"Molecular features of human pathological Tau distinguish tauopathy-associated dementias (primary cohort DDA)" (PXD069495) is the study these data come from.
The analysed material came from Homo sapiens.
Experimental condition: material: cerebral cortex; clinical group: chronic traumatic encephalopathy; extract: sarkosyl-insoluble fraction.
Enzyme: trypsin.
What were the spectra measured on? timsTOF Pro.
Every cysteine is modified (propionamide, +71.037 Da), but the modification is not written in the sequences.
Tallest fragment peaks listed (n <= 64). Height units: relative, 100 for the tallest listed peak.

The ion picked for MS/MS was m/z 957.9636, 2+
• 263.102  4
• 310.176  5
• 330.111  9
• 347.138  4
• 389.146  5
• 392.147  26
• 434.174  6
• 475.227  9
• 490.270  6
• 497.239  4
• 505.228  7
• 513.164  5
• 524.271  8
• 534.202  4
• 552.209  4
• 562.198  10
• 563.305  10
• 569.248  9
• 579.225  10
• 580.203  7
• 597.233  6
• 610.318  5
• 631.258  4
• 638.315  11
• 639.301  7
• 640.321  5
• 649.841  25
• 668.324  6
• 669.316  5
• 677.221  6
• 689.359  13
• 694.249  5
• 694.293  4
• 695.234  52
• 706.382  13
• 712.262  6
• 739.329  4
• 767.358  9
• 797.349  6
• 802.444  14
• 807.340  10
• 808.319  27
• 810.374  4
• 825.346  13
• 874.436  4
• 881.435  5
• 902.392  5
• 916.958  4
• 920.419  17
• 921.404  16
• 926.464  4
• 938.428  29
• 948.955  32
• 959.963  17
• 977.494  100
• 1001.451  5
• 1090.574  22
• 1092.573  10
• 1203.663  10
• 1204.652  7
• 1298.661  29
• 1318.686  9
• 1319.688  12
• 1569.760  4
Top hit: QAM[Oxidation]SYDLLPIENDVYK, probability 0.99
Mods: oxidation on M3; Precursor mass error: +2.4 ppm; Bond coverage: 10 of 15; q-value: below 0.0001; Source protein: Syntaxin-binding protein 1 (STXBP1, P61764); Residues: 250-265; Organism: Homo sapiens; Observed mass: 1913.913 Da; Order not fixed by the main ion series: Q1-M3, P9-I10, D13-V14, Y15-K16
Fragment ions: 977.494 y8, 695.234 b6-NH3, 948.955 precursor-H2O++, 938.428 b8, 808.319 b7-NH3, 1090.574 y9, 920.419 b8-H2O, 921.404 b8-NH3, 825.346 b7, 1319.688 y11 13C, 638.315 y5, 1203.663 y10, 807.340 b7-H2O, 579.225 b5-H2O, 767.358 y6, 1318.686 y11, 330.111 b3-NH3, 524.271 y4, 580.203 b5-NH3, 597.233 b5, 434.174 b4, 712.262 b6, 797.349 a7, 668.324 int(PIENDV), 694.249 b6-H2O, 310.176 y2, 513.164 int(M[Oxidation]SYD), 347.138 b3, 874.436 b8-CH4SO